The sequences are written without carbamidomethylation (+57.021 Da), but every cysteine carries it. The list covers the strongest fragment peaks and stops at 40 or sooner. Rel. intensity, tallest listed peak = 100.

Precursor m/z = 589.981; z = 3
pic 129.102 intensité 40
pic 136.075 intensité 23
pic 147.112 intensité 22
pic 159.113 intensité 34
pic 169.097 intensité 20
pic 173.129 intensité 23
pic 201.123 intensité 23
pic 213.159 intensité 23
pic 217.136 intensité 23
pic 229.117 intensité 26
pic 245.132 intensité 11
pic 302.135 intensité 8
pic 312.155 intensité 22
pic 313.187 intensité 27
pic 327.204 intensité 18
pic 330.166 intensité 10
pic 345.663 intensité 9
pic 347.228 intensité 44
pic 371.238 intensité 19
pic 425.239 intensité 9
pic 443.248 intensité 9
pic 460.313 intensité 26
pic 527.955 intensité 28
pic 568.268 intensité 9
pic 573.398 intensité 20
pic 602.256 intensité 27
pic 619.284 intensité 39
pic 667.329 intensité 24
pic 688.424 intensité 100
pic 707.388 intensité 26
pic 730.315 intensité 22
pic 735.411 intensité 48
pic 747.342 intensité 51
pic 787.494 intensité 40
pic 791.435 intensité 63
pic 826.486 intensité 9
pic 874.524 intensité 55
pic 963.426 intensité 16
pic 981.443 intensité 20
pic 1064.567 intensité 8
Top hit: KFDNNAGFSVDLITVK - secure, 99%
Mods: none
Molecular formula: C80H126N20O25
Calculated mass: 1766.9203 Da
Intensity explained: 58%
Backbone bonds with an ion: 10 of 15
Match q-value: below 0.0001
Protein: Carboxypeptidase (ctsa-2, Q94269)
Position in protein: 1008-1023
Protein's organism: Caenorhabditis elegans
Precursor neutral mass: 1766.921 Da
Order not shown by the fragments: K1-N5, T14-V15
Explained peaks:
pic 129.102 intensité 40 y1-H2O
pic 136.075 intensité 23 n/a
pic 147.112 intensité 22 y1
pic 159.113 intensité 34 n/a
pic 169.097 intensité 20 n/a
pic 173.129 intensité 23 TV-CO internal
pic 201.123 intensité 23 TV internal
pic 213.159 intensité 23 n/a
pic 217.136 intensité 23 n/a
pic 229.117 intensité 26 DL internal
pic 245.132 intensité 11 n/a
pic 302.135 intensité 8 SVD internal
pic 312.155 intensité 22 n/a
pic 313.187 intensité 27 n/a
pic 327.204 intensité 18 n/a
pic 330.166 intensité 10 n/a
pic 345.663 intensité 9 b6(2+)
pic 347.228 intensité 44 y3
pic 371.238 intensité 19 n/a
pic 425.239 intensité 9 n/a
pic 443.248 intensité 9 DLIT internal
pic 460.313 intensité 26 y4
pic 527.955 intensité 28 n/a
pic 568.268 intensité 9 n/a
pic 573.398 intensité 20 y5
pic 602.256 intensité 27 b5-NH3
pic 619.284 intensité 39 b5
pic 667.329 intensité 24 n/a
pic 688.424 intensité 100 y6
pic 707.388 intensité 26 n/a
pic 730.315 intensité 22 b7-NH3
pic 735.411 intensité 48 n/a
pic 747.342 intensité 51 b7
pic 787.494 intensité 40 y7
pic 791.435 intensité 63 n/a
pic 826.486 intensité 9 n/a
pic 874.524 intensité 55 y8
pic 963.426 intensité 16 b9-H2O
pic 981.443 intensité 20 b9
pic 1064.567 intensité 8 n/a

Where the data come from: Source species: Caenorhabditis elegans. Enzymatic digestion was performed using trypsin. Measured on Q Exactive.